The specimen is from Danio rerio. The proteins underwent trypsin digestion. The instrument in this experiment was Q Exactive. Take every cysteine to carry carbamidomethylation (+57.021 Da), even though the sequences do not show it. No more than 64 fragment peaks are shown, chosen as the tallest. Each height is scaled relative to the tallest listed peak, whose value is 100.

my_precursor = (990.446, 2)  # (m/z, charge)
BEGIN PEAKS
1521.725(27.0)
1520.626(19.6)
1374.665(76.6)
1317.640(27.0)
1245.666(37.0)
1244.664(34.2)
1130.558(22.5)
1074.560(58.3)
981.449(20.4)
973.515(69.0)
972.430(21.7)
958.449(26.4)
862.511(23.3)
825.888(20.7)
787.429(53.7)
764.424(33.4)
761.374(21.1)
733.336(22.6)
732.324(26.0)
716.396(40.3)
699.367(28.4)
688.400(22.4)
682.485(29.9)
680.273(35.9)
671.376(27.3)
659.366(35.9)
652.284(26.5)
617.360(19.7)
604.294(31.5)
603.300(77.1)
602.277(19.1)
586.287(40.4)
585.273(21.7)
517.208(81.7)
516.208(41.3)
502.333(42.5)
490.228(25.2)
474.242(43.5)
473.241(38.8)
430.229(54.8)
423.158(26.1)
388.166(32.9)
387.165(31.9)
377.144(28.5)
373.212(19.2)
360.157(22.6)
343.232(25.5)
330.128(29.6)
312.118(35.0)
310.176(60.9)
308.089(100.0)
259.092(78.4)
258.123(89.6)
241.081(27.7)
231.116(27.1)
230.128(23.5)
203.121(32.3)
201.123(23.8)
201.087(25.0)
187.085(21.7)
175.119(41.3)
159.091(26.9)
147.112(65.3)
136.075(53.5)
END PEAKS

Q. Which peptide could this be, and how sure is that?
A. EAEEFGNETWGATKGPEK
Chance of being right: 90%

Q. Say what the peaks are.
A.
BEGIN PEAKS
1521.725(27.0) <y14>
1520.626(19.6) <unknown>
1374.665(76.6) <y13>
1317.640(27.0) <y12>
1245.666(37.0) <unknown>
1244.664(34.2) <unknown>
1130.558(22.5) <unknown>
1074.560(58.3) <y10>
981.449(20.4) <parent-H2O++>
973.515(69.0) <y9>
972.430(21.7) <unknown>
958.449(26.4) <unknown>
862.511(23.3) <unknown>
825.888(20.7) <y15++>
787.429(53.7) <y8>
764.424(33.4) <unknown>
761.374(21.1) <y14++>
733.336(22.6) <unknown>
732.324(26.0) <unknown>
716.396(40.3) <unknown>
699.367(28.4) <unknown>
688.400(22.4) <unknown>
682.485(29.9) <unknown>
680.273(35.9) <unknown>
671.376(27.3) <unknown>
659.366(35.9) <y6>
652.284(26.5) <unknown>
617.360(19.7) <unknown>
604.294(31.5) <unknown>
603.300(77.1) <unknown>
602.277(19.1) <unknown>
586.287(40.4) <unknown>
585.273(21.7) <unknown>
517.208(81.7) <unknown>
516.208(41.3) <unknown>
502.333(42.5) <unknown>
490.228(25.2) <unknown>
474.242(43.5) <unknown>
473.241(38.8) <unknown>
430.229(54.8) <y4>
423.158(26.1) <unknown>
388.166(32.9) <unknown>
387.165(31.9) <unknown>
377.144(28.5) <unknown>
373.212(19.2) <y3>
360.157(22.6) <unknown>
343.232(25.5) <unknown>
330.128(29.6) <b3>
312.118(35.0) <b3-H2O>
310.176(60.9) <unknown>
308.089(100.0) <unknown>
259.092(78.4) <unknown>
258.123(89.6) <unknown>
241.081(27.7) <unknown>
231.116(27.1) <unknown>
230.128(23.5) <unknown>
203.121(32.3) <unknown>
201.123(23.8) <unknown>
201.087(25.0) <b2>
187.085(21.7) <unknown>
175.119(41.3) <unknown>
159.091(26.9) <immonium W>
147.112(65.3) <y1>
136.075(53.5) <unknown>
END PEAKS

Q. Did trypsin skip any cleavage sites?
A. 1 missed: after K14.

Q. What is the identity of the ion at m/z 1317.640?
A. Ion y12 is the peak at m/z 1317.640: the last 12 residues (NETWGATKGPEK), charge 1+.

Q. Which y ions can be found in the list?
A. y1, y3, y4, y6, y8, y9, y10, y12, y13, y14 and y15.

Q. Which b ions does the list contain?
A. b2 and b3.